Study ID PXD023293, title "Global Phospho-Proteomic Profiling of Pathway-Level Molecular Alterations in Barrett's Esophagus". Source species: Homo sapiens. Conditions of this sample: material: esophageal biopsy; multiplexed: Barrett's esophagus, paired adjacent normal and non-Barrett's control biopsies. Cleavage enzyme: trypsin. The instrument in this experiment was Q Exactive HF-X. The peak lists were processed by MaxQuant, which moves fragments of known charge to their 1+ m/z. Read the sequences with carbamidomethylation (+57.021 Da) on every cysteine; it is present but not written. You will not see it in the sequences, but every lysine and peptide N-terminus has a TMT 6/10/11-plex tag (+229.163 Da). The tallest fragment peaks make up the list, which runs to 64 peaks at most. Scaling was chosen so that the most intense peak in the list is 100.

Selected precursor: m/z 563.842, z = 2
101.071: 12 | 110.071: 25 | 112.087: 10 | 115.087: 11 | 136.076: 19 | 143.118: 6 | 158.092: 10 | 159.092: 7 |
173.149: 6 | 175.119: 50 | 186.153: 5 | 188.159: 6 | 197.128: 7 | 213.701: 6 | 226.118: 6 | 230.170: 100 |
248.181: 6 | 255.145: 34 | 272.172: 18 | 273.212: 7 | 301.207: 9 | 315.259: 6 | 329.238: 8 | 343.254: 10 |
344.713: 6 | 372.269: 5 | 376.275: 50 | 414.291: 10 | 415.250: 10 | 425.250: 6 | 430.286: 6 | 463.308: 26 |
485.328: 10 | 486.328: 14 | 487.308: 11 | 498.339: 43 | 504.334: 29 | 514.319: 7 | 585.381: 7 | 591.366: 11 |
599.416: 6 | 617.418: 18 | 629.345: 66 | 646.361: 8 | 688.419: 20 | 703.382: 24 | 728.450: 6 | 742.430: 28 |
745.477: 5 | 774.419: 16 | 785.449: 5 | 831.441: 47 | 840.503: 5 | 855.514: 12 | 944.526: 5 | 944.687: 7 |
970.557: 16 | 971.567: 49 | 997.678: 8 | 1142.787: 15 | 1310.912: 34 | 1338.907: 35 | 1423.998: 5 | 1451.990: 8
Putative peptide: ANVDLLPR - very high
Bond coverage: 7 of 7
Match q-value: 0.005
Protein: Mesothelin (MSLN, Q13421)
Precursor neutral mass: 1125.669 Da
Stretches of unproven order: none
Peak assignments: 112.087 = imm(R-NH3), 158.092 = y1-NH3, 175.119 = y1, 230.170 = whole tag, 255.145 = y2-NH3, 272.172 = y2, 273.212 = a1, 301.207 = b1, 415.250 = b2, 486.328 = a3, 498.339 = y4, 514.319 = b3, 629.345 = b4, 742.430 = b5, 855.514 = b6